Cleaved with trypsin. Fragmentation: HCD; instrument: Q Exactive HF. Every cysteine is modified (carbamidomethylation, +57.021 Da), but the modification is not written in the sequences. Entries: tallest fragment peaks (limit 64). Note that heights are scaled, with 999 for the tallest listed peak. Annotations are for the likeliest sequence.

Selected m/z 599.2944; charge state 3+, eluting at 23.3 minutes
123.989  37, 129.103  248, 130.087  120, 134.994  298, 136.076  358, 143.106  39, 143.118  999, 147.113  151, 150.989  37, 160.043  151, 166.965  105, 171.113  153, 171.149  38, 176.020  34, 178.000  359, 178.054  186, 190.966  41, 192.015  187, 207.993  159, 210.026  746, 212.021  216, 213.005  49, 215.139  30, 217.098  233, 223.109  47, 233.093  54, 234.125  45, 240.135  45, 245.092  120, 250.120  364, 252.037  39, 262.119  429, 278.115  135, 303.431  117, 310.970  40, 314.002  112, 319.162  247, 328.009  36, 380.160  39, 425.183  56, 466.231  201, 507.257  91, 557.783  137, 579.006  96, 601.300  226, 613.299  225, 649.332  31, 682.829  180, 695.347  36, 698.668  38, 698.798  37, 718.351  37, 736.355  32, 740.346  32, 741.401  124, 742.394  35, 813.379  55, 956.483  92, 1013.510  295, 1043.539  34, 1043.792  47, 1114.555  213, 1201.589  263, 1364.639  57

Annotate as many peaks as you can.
[(129.103, "y1-H2O"), (130.087, "y1-NH3"), (136.076, "immonium Y"), (143.118, "a2"), (147.113, "y1"), (171.113, "b2"), (234.125, "int. FN-CO"), (250.120, "int. NY-CO"), (262.119, "int. FN"), (278.115, "int. NY"), (319.162, "y3"), (425.183, "int. FNY"), (466.231, "y4"), (507.257, "y9^2"), (557.783, "y10^2"), (601.300, "y11^2"), (613.299, "y5"), (682.829, "y12^2"), (741.401, "y6"), (813.379, "y14^2"), (956.483, "y8"), (1013.510, "y9"), (1114.555, "y10"), (1201.589, "y11"), (1364.639, "y12")]

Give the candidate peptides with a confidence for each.
GLFNYSTGSQKFFGDK
Probability: 99%

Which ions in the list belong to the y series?
y1, y3, y4, y5, y6, y8, y9, y10, y11, y12 and y14.